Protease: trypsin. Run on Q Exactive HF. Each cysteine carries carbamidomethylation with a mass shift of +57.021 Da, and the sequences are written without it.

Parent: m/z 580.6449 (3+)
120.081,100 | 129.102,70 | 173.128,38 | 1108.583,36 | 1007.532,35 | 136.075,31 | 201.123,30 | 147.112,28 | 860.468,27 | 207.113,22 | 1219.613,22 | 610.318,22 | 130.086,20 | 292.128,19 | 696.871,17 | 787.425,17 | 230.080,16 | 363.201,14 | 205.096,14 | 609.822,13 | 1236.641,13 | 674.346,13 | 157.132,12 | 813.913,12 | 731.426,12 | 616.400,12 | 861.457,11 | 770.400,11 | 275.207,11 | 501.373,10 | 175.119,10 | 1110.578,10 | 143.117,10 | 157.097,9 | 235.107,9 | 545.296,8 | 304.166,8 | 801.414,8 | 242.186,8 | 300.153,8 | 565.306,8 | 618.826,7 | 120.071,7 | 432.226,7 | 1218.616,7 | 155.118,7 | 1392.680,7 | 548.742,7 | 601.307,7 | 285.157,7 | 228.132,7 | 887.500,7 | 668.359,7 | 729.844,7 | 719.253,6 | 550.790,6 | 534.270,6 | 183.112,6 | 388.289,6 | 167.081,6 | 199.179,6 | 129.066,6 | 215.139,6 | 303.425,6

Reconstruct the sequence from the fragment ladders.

Precursor neutral mass is 1738.913 Da (m/z 580.6449, charge state 3+).

The y series is read from the C-terminus and starts from water plus a proton (19.018):
y1 147.112: +128.094 = K
y2 275.207: +128.095 = K
y3 388.289: +113.082 = L/I
y4 501.373: +113.084 = L/I
y5 616.400: +115.027 = D
y6 731.426: +115.026 = D
y7 860.468: +129.042 = E
y8 1007.532: +147.064 = F
y9 1108.583: +101.051 = T
y10 1236.641: +128.058 = Q
Delta (MH+ - last y): 503.28 = a gap that this step does not resolve

These steps get as far as [503.28 Da]QTFEDDLLKK, leaving the gaps open. Each L may be isoleucine.

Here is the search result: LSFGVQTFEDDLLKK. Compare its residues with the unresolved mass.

Gap 503.28 -> LSFGV (503.274)
The peptide's calculated mass is 1738.914 Da.

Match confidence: firm
Peak identities: 120.081: immonium F, 129.102: y1-H2O, 173.128: a2, 1108.583: y9, 1007.532: y8, 201.123: b2, 147.112: y1, 860.468: y7, 207.113: int. SF-CO, 1219.613: y10-NH3, 130.086: y1-NH3, 292.128: int. SFG, 696.871: y12^2+, 205.096: int. FG, 609.822: y10-H2O^2+, 1236.641: y10, 813.913: y14^2+, 731.426: y6, 616.400: y5, 770.400: y13^2+, 275.207: y2, 501.373: y4, 157.097: int. GV, 235.107: int. SF, 304.166: int. FGV, 242.186: int. LK, 618.826: y10^2+, 432.226: int. FGVQ, 285.157: int. GVQ, 228.132: int. VQ, 668.359: y11^2+, 183.112: b2-H2O, 388.289: y3